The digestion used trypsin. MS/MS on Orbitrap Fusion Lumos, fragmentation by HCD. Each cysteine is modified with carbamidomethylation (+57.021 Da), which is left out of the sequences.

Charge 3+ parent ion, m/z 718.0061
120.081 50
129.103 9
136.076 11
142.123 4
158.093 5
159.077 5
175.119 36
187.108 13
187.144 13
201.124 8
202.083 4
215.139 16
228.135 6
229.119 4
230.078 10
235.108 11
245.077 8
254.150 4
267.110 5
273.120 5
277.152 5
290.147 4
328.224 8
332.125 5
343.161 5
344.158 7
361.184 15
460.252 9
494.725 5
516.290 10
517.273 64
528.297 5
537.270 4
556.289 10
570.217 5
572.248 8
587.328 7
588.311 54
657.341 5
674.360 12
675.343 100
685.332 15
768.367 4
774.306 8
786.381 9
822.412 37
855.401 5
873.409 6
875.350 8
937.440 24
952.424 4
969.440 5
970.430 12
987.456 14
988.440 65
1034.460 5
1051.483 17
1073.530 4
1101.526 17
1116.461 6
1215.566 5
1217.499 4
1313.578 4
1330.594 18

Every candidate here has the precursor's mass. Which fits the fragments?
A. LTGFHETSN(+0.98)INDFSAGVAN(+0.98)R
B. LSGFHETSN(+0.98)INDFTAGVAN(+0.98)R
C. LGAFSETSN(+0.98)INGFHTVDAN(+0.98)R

Choose A, LTGFHETSN(+0.98)INDFSAGVAN(+0.98)R. Matched b and y ions by option: 21 for A, 7 for B and 3 for C.

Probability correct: 99%
Assignments:
120.081: imm. F
158.093: y(1)-NH3+
159.077: internal-TG
175.119: y(1)+
187.144: a(2)+
201.124: internal-N(+0.98)I-CO
202.083: internal-ND-CO
215.139: b(2)+
228.135: internal-IN
229.119: internal-N(+0.98)I
230.078: internal-ND
235.108: internal-FS
254.150: b(3)-H2O+
267.110: internal-HE
273.120: y(2)-NH3+
290.147: y(2)+
343.161: internal-N(+0.98)IN
344.158: y(3)-NH3+
361.184: y(3)+
460.252: y(4)+
494.725: b(9)++
517.273: y(5)+
528.297: a(5)+
556.289: b(5)+
588.311: y(6)+
657.341: a(6)+
675.343: y(7)+
685.332: b(6)+
768.367: b(7)-H2O+
786.381: b(7)+
822.412: y(8)+
855.401: b(8)-H2O+
873.409: b(8)+
937.440: y(9)+
969.440: y(18)++
970.430: b(9)-H2O+
988.440: b(9)+
1034.460: y(10)-NH3+
1051.483: y(10)+
1073.530: a(10)+
1101.526: b(10)+
1215.566: b(11)+
1313.578: b(12)-NH3+
1330.594: b(12)+